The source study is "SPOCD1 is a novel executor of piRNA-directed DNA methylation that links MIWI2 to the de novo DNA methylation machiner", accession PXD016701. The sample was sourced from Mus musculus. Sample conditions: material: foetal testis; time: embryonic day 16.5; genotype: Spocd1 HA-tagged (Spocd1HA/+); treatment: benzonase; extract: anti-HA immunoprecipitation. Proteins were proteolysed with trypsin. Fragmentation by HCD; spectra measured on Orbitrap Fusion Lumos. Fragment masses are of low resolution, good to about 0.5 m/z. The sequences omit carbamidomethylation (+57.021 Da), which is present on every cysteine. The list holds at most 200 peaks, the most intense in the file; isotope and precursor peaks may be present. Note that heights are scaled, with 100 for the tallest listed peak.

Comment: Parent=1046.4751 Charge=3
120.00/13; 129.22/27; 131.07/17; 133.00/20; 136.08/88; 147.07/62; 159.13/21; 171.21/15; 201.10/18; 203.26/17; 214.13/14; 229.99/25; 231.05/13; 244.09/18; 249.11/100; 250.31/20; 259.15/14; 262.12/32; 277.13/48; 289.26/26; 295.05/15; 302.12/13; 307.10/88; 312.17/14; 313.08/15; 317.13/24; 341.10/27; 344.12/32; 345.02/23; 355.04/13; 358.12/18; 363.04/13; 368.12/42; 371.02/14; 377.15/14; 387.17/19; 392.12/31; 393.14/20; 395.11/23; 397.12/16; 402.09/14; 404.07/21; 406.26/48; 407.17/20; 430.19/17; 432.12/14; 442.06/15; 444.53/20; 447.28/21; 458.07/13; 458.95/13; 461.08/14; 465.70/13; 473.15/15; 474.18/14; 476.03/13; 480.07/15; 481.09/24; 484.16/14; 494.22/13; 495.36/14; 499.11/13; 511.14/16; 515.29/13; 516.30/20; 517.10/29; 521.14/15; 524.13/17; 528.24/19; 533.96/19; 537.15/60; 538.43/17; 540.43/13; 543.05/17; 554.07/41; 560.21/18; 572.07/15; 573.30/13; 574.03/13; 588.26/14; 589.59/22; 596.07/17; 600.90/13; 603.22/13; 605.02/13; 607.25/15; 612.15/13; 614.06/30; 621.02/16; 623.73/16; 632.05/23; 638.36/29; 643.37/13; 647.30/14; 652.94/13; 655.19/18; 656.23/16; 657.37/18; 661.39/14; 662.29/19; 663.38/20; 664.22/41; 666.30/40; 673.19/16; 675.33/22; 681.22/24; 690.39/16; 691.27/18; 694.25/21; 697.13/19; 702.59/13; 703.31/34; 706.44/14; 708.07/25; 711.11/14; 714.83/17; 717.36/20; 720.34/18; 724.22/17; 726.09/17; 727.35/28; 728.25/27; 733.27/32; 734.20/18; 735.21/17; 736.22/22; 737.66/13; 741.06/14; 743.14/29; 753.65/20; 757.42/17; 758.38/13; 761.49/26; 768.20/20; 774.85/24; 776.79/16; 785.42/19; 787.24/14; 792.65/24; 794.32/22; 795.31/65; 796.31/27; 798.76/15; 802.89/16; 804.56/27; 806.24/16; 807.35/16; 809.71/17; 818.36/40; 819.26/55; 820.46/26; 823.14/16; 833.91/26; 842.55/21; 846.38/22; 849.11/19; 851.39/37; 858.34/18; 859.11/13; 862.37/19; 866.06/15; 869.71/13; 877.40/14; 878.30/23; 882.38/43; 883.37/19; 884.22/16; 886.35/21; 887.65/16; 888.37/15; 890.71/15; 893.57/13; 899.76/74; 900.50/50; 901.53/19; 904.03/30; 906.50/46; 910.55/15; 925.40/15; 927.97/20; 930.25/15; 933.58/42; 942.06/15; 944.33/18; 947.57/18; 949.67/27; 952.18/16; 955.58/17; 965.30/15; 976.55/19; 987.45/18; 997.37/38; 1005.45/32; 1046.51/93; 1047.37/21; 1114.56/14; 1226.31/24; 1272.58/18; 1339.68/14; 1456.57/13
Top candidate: YLDGEKLSVLCQDNYLTQDSEEMVCK
Confidence: 99%
Next best: none
Mods: only the fixed ones | Molecular formula: C132H209N33O49S3 | Error: -0.1 ppm | Explained intensity: 24% | Taxon: Mus musculus | Measured neutral mass: 3136.403 Da
Marked peaks: 136.08 imm. Y; 147.07 y1; 249.11 a2; 259.15 b2-H2O; 277.13 b2; 307.10 y2; 392.12 b3; 406.26 y3; 537.15 y4; 666.30 y5; 761.49 b13(2+); 795.31 y6; 796.31 y6 M+1; 818.36 b14(2+); 819.26 b7; 820.46 b7 M+1; 882.38 y7; 883.37 y7 M+1; 888.37 b8-H2O; 899.76 b15(2+); 906.50 b8; 987.45 b9-H2O; 997.37 y8; 1005.45 b9